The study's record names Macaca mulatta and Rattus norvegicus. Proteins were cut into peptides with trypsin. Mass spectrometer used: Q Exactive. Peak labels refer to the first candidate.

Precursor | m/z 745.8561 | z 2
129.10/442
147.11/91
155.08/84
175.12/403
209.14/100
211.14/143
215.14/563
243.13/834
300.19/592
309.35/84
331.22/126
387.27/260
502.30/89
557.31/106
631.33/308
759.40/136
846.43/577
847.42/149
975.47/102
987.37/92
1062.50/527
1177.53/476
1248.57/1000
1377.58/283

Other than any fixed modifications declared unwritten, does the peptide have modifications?
The answer is no.

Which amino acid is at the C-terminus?
R, arginine.

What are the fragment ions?
175.12 = y_1 +R, 387.27 = y_3 +VI, 502.30 = y_4 +D, 631.33 = y_5 +E, 759.40 = y_6 +Q, 846.43 = y_7 +S, 975.47 = y_8 +E, 1062.50 = y_9 +S, 1177.53 = y_10 +D, 1248.57 = y_11 +A, 243.13 = b_2 +IE, 215.14 = a_2

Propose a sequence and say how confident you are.
IEADSESQEDVIR
Match confidence: good

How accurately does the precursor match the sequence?
With a calculated m/z of 745.8521, the error comes to +5.4 ppm.